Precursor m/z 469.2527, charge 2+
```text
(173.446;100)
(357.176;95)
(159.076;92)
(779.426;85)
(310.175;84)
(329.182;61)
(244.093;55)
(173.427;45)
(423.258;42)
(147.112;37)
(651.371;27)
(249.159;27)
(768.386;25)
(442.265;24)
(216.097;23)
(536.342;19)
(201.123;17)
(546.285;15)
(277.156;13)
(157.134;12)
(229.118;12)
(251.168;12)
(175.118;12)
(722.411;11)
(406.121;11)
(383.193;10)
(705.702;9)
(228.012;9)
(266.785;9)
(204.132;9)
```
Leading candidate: SAGADIIYK - 0.99
PTMs: none
Chemical formula: C42H68N10O14
Error: -0.9 ppm
Matched intensity: 64%
Backbone bonds with an ion: 7 of 8
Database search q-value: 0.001
Precursor neutral mass: 936.491 Da
Order not shown by the fragments: S1-A2
Matched peaks: 147.11 (y1+), 310.18 (y2+), 423.26 (y3+), 536.34 (y4+), 651.37 (y5+), 722.41 (y6+), 779.43 (y7+), 159.08 (b2+), 216.10 (b3+), 201.12 (internal DI-CO), 229.12 (internal DI), 244.09 (internal GAD), 249.16 (internal IY-CO), 277.16 (internal IY), 357.18 (internal GADI)

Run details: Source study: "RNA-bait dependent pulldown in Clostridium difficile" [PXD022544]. Sampled organism(s): Clostridioides difficile 630. Experimental condition: strain: 630; material: cell lysate; extract: RNA-bait pull-down eluate (streptavidin beads). Enzymatic digestion was performed using trypsin. Fragment spectra were generated by HCD and measured on Orbitrap Fusion.